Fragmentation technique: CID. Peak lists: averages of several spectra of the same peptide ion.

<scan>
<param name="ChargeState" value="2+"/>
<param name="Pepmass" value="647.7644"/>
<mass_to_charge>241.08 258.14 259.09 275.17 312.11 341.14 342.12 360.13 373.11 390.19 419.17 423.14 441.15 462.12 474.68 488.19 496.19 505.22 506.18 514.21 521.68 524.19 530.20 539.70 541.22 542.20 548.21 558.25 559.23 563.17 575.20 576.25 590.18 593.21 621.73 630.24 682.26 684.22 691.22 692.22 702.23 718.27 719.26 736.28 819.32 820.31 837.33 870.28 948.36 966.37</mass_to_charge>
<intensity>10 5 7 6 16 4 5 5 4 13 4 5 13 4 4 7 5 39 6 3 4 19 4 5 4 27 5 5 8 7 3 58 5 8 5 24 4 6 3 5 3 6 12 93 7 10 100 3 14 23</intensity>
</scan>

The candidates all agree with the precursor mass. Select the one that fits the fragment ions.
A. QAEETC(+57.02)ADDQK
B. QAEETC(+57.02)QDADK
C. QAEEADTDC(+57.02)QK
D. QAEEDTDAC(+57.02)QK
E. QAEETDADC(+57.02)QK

A, which is QAEETC(+57.02)ADDQK.

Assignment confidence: 0.99
Matched peaks: 241.08 [internal EE-H2O]; 258.14 [y2-NH3]; 259.09 [internal EE]; 275.17 [y2]; 312.11 [b3-NH3]; 360.13 [y6-NH3(2+)]; 390.19 [y3]; 419.17 [y7(2+)]; 441.15 [b4-NH3]; 462.12 [internal C(+57.02)ADD]; 474.68 [y8-H2O(2+)]; 488.19 [y4-NH3]; 505.22 [y4]; 541.22 [b5-H2O]; 542.20 [b5-NH3]; 548.21 [y9(2+)]; 558.25 [y5-H2O]; 559.23 [b5]; 576.25 [y5]; 702.23 [b6-NH3]; 718.27 [y6-H2O]; 719.26 [b6]; 736.28 [y6]; 819.32 [y7-H2O]; 820.31 [y7-NH3]; 837.33 [y7]; 948.36 [y8-H2O]; 966.37 [y8]